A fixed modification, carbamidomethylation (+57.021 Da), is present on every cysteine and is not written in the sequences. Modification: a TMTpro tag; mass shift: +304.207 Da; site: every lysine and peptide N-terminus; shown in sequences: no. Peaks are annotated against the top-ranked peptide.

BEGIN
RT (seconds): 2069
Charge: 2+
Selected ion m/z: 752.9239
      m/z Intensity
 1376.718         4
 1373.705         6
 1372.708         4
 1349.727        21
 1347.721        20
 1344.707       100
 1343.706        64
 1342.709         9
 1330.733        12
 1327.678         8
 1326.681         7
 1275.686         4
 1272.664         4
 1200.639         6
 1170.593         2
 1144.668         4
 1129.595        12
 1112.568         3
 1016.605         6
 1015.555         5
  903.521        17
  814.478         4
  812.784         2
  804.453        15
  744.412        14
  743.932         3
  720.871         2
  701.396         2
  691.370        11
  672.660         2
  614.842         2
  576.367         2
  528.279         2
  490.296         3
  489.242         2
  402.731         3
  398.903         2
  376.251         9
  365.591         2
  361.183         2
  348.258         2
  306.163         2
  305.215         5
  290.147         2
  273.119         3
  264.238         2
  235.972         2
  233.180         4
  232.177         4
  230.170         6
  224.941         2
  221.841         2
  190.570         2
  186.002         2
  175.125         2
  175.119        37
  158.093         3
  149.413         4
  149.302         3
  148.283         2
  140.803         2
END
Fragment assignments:
m/z 175.12: y1 +R
m/z 290.15: y2 +D
m/z 361.18: y3 +A
m/z 489.24: y4 +Q
m/z 701.40: y6 +VL
m/z 814.48: y7 +L
m/z 1015.56: y9 +SN
m/z 1129.60: y10 +N
m/z 376.25: b1 +A
m/z 490.30: b2 +N
m/z 691.37: b4 +SN
m/z 804.45: b5 +L
m/z 903.52: b6 +V
m/z 1016.61: b7 +L
m/z 1144.67: b8 +Q
m/z 1330.73: b10 +AD
m/z 158.09: y1-17
m/z 273.12: y2-17
m/z 1112.57: y10-17
m/z 348.26: a1
m/z 744.41: prec-17^2
m/z 305.22: whole tag
Match: ANSNLVLQADR
ID confidence: firm
Other candidates: none found
PTMs: only the fixed ones | Theoretical neutral mass: 1503.8330 Da | Precursor error: +0.2 ppm | Share of listed intensity explained: 35% | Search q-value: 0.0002 | Source protein: U5 small nuclear ribonucleoprotein 200 kDa helicase (Snrnp200, Q6P4T2) | Location: 15-25 | Organism: Mus musculus

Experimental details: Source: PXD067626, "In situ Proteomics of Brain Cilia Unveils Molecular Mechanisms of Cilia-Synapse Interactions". The biological source of the sample is Mus musculus. Sample conditions: extract: streptavidin-enriched biotinylated proteins; fraction: fraction 5. The proteins were cleaved with trypsin. Fragmentation method: HCD.